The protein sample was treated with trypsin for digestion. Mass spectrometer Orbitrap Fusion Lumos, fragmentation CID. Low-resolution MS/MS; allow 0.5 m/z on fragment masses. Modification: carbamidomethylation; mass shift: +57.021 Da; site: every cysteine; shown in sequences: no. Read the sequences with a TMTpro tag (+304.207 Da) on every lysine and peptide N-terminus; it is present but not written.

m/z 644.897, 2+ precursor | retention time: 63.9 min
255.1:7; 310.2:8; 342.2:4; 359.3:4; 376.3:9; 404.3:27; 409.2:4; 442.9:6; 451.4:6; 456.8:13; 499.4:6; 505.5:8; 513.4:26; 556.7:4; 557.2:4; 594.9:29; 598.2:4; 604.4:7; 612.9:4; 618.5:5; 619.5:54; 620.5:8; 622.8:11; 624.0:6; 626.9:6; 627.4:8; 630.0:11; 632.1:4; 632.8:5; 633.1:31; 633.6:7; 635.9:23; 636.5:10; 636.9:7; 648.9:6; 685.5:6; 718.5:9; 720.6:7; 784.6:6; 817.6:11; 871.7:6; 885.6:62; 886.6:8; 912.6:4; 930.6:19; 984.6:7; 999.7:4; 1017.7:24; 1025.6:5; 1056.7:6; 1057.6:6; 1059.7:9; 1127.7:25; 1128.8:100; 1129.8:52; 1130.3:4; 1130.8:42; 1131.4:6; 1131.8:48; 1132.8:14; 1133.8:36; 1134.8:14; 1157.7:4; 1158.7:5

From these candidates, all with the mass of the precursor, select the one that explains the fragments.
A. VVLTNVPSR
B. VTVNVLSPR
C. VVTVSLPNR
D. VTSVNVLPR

(B)

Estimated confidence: 0.99
Fragment matches: {"359.3": "y(3)", "685.5": "y(6)", "784.6": "y(7)", "885.6": "y(8)", "404.3": "b(1)", "505.5": "b(2)", "604.4": "b(3)", "718.5": "b(4)", "817.6": "b(5)", "930.6": "b(6)", "1017.7": "b(7)", "255.1": "y(2)-NH3", "342.2": "y(3)-NH3", "912.6": "b(6)-H2O", "999.7": "b(7)-H2O", "376.3": "a(1)", "635.9": "p-H2O 2+", "886.6": "y(8) 13C"}